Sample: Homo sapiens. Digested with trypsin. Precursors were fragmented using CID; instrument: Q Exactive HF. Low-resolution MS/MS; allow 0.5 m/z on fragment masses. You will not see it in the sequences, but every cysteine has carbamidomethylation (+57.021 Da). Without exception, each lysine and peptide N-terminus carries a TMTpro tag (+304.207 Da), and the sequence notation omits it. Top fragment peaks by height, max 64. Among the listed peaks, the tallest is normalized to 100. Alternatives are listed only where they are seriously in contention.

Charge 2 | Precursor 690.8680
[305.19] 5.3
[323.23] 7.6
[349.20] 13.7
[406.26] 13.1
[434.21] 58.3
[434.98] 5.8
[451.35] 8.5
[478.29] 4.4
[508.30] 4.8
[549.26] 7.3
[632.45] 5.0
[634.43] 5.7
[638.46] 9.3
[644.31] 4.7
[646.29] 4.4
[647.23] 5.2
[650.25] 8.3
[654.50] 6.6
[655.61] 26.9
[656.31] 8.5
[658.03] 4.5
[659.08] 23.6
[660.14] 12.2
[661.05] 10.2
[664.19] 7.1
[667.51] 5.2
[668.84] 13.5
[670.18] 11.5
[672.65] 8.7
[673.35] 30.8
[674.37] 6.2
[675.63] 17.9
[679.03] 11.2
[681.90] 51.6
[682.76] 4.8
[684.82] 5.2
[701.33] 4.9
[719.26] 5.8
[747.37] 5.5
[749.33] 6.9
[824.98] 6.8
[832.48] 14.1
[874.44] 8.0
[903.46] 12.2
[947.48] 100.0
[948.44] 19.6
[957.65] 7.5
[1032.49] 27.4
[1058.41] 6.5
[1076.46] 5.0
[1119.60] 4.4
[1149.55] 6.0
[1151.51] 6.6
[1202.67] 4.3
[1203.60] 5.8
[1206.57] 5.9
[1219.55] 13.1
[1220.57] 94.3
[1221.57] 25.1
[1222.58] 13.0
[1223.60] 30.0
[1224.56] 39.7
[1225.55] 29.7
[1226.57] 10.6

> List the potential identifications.
EPTSIAESSR (confidence 99%)

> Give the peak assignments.
y3 349.20, y4 478.29, y5 549.26, y7 749.33, y9 947.48, b1 434.21, b3 632.45, b4 719.26, b5 832.48, b6 903.46, b7 1032.49, b8 1119.60, b9 1206.57, y6-H2O 644.31, b4-H2O 701.33, a1 406.26, precursor-H2O++ 681.90, y9 isotope 948.44